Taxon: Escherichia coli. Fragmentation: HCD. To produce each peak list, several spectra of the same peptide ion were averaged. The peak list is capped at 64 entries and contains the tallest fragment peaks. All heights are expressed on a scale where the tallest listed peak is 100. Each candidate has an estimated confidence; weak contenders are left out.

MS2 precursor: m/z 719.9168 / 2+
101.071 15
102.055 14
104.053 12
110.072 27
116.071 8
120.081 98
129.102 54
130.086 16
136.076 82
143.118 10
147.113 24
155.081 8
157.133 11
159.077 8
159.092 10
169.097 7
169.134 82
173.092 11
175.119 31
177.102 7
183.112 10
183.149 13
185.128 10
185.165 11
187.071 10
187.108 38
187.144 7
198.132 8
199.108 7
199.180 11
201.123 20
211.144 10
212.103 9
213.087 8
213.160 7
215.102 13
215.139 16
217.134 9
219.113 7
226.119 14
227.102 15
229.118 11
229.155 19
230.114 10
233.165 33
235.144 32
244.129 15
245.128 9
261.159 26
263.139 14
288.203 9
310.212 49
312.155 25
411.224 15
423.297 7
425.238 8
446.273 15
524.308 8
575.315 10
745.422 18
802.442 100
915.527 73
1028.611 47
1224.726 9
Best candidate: DVPVILGGIEASLR
Estimated confidence: 0.99
Other possibilities: none
PTMs: none; Intensity explained: 36%; Cleavages seen: 10 of 13; From protein: UPF0313 protein YgiQ (ygiQ, Q46861); Organism: Escherichia coli
Marked peaks:
175.12	y1 +R
288.20	y2 +L
446.27	y4 +AS
575.32	y5 +E
745.42	y7 +GI
802.44	y8 +G
915.53	y9 +L
1028.61	y10 +I
1224.73	y12 +PV
215.10	b2 +DV
312.16	b3 +P
411.22	b4 +V
524.31	b5 +I
187.11	a2
310.21	PVI internal
423.30	PVIL internal
102.06	Imm-E